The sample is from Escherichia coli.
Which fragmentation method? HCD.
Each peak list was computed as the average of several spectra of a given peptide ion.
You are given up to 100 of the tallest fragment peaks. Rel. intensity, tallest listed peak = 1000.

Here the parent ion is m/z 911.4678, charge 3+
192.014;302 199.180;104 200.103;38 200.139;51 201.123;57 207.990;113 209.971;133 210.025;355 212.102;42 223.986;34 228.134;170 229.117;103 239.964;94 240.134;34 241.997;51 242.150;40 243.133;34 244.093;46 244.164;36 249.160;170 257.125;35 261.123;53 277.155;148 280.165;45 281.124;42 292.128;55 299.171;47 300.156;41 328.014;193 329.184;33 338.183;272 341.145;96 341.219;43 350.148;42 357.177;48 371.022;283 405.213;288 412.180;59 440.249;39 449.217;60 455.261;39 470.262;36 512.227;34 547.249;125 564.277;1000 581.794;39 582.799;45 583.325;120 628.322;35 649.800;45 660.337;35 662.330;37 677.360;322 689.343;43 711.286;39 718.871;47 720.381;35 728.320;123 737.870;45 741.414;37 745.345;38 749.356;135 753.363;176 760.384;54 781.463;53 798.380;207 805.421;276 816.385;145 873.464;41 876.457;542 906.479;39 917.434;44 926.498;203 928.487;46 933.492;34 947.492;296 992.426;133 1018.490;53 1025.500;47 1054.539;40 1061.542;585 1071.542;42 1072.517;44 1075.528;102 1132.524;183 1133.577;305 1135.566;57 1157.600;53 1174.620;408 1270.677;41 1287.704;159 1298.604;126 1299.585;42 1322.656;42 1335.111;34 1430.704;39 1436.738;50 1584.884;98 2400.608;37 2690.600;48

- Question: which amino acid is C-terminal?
  Arginine, written R.

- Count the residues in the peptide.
  It contains 24 residues.

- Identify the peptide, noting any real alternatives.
  1. LYQPQDATTN(+15.99)PSLILNAAQIPEYR 99%

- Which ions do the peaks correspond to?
  200.10 = internal-AQ; 200.14 = internal-LN-CO; 201.12 = internal-SL; 228.13 = internal-LN; 242.15 = internal-QI; 244.09 = internal-QD; 249.16 = a(2); 257.13 = internal-NAA; 277.16 = b(2); 292.13 = internal-YQ; 299.17 = internal-LNA; 338.18 = y(2); 341.15 = internal-PQD; 341.22 = internal-ILN; 405.21 = b(3); 412.18 = internal-PQDA; 449.22 = y(3)-H2O; 547.25 = y(4)-NH3; 564.28 = y(4); 660.34 = y(5)-NH3; 677.36 = y(5); 728.32 = b(6)-NH3; 745.35 = b(6); 798.38 = b(7)-H2O; 805.42 = y(6); 816.39 = b(7); 876.46 = y(7); 917.43 = b(8); 947.49 = y(8); 1018.49 = b(9); 1061.54 = y(9); 1157.60 = y(10)-NH3; 1174.62 = y(10); 1270.68 = y(11)-NH3; 1287.70 = y(11); 1584.88 = y(14)

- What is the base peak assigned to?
  The ion y(4) accounts for m/z 564.277: the last 4 residues (PEYR), charge 1+.

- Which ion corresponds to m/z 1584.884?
  The signal at m/z 1584.884 corresponds to y(14), namely the last 14 residues (PSLILNAAQIPEYR), charge 1+.

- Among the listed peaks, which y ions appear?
  y2, y4, y5, y6, y7, y8, y9, y10, y11 and y14.

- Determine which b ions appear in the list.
  b2, b3, b6, b7, b8 and b9.